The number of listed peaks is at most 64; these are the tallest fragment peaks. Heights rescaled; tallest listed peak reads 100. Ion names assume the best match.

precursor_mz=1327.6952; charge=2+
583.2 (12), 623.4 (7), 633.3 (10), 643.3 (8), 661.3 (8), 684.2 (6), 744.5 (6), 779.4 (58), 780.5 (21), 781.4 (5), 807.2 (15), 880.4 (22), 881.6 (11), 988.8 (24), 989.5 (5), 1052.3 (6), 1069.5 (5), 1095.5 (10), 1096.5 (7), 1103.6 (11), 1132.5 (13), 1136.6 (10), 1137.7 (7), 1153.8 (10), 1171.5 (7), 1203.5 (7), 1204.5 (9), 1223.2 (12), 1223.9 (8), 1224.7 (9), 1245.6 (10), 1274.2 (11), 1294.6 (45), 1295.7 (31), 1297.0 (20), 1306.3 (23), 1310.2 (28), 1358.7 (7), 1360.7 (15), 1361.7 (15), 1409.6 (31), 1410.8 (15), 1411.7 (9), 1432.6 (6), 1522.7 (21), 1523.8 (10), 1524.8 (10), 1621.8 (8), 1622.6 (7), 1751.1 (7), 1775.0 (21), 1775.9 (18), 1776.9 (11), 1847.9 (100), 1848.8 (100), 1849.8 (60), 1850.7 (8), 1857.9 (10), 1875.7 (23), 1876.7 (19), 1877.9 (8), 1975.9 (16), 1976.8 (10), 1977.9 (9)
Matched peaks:
779.4 y7
880.4 y8
1136.6 y10
1294.6 y12
1409.6 y13
1522.7 y14
1621.8 y15
1847.9 y17
1975.9 y18
1103.6 y20^2+
1203.5 y22^2+
807.2 b7
1132.5 b10
1245.6 b11
1360.7 b12
1875.7 b17
661.3 b6-H2O
1857.9 b17-H2O
780.5 y7 isotope
881.6 y8 isotope
1137.7 y10 isotope
1295.7 y12 isotope
1361.7 b12 isotope
1410.8 y13 isotope
1523.8 y14 isotope
1622.6 y15 isotope
1848.8 y17 isotope
1876.7 b17 isotope
1976.8 y18 isotope
Match: TFTVTEKPEVIDASE[Methyl]LTPAVTTYK
Reliability: probable, 85%
Mods: methylation on E15; Formula: C120H192N26O41; Calculated monoisotopic mass: 2653.3738 Da; Cleavages seen: 11 of 23; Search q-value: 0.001; Protein's organism: Streptococcus sp.; Stretches of unproven order: T1-F2, T3-V4, T5-E6, P8-E9, A13-S14, E15-L16, P18-K24

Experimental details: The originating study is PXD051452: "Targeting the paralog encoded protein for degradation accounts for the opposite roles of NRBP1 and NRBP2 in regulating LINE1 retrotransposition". The specimen is from Homo sapiens. Sample details: strain: MCF-7; material: cells; extract: immunoprecipitate, in-gel trypsin digest. The digest was prepared with trypsin. MS2 resolution: low (0.5 m/z tolerance).